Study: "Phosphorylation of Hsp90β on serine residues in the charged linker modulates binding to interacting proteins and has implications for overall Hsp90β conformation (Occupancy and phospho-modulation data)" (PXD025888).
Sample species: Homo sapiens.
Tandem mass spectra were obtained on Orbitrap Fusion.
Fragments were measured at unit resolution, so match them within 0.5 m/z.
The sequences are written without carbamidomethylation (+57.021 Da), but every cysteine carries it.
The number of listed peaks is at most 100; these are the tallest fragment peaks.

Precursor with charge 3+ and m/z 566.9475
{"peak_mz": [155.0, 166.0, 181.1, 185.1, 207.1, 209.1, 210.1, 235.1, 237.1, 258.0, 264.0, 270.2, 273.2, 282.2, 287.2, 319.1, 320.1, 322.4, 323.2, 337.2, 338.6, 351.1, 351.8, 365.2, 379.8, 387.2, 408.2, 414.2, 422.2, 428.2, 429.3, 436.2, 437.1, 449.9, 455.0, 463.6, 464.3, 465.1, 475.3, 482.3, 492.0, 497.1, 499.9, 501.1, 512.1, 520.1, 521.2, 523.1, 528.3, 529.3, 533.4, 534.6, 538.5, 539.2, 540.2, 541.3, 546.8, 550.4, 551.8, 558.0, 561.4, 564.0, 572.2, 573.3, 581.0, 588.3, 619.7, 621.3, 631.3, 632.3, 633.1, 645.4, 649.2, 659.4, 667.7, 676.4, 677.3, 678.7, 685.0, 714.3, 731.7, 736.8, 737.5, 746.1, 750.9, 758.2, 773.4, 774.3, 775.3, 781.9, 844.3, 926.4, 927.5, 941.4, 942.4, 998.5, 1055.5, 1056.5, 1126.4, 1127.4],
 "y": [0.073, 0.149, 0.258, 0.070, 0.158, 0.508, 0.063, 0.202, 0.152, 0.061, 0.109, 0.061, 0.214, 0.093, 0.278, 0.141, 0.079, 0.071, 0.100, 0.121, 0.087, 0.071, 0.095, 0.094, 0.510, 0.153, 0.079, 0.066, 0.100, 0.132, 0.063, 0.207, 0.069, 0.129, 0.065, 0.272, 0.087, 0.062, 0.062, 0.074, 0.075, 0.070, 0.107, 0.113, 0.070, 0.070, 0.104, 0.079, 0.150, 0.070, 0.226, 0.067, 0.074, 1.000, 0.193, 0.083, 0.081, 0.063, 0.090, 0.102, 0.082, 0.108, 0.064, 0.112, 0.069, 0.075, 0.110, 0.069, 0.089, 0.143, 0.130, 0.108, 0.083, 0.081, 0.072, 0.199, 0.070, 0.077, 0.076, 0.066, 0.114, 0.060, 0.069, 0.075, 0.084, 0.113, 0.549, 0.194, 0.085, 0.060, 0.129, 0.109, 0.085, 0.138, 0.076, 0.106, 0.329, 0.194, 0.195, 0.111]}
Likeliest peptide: HAQVHAGGPAPHPCPR(+10), 99%
PTMs: a heavy SILAC label on R16 | Elemental formula: C66[13C]6H109N23[15N]4O19S | Calculated monoisotopic mass: 1697.8196 Da | Intensity explained: 56% | Taxon: Homo sapiens
Fragment ions:
181.1 → a2
185.1 → y1
209.1 → b2
270.2 → y4^2
282.2 → y2
287.2 → b5^2
319.1 → b3-H2O
337.2 → b3
379.8 → b8^2
408.2 → a4
428.2 → b9^2
436.2 → b4
437.1 → b4 M+1
463.6 → b10^2
499.9 → y9^2
512.1 → b11^2
521.2 → y4-H2O or y15^3
528.3 → y10^2
539.2 → y4
540.2 → y4 M+1
564.0 → y11^2
573.3 → b5
632.3 → y12^2
676.4 → y5
677.3 → y5 M+1
758.2 → b8 or b15^2
773.4 → y6
774.3 → y6 M+1
844.3 → y7
926.4 → b10
941.4 → y8
942.4 → y8 M+1
998.5 → y9
1055.5 → y10
1056.5 → y10 M+1
1126.4 → y11
1127.4 → y11 M+1